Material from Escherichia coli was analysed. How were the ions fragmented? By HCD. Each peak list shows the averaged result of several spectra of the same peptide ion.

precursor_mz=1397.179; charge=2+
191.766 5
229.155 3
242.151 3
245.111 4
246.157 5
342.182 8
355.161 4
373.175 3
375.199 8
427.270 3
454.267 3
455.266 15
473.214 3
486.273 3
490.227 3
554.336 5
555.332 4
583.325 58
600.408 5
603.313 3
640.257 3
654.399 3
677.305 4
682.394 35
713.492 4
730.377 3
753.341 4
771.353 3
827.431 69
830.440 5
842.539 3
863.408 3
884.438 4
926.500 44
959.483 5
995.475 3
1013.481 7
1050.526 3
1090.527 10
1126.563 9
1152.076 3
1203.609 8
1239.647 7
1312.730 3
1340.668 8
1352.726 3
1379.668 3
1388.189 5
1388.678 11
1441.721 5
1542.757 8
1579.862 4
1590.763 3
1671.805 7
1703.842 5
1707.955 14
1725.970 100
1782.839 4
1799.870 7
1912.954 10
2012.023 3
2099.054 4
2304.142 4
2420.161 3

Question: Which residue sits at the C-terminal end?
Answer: R, that is, arginine.

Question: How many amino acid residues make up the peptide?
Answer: The peptide is 26 residues long.

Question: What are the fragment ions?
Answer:
- y2, 246.157
- y3, 375.199
- b6-H2O, 473.214
- y4, 490.227
- y5, 603.313
- b8-H2O, 677.305
- y7, 830.440
- b10-H2O, 863.408
- y8, 959.483
- y9, 1090.527
- y20++, 1152.076
- y10, 1203.609
- y11, 1340.668
- prec-H2O++, 1388.189
- prec-NH3++, 1388.678
- y12, 1441.721
- y13, 1542.757
- b16, 1590.763
- y14, 1671.805
- b17, 1703.842
- y15-NH3, 1782.839
- y15, 1799.870
- y16, 1912.954
- y17, 2012.023
- y18, 2099.054
- b22, 2304.142

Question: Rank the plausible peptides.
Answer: GGAGTFGFSVLQETTHLMENLLDEAR (high)

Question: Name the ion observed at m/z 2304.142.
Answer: The peak at m/z 2304.142 belongs to b22, i.e. the first 22 residues (GGAGTFGFSVLQETTHLMENLL), charge 1+.

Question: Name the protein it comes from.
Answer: Chemotaxis protein CheA (cheA, P07363), residues 52 to 77.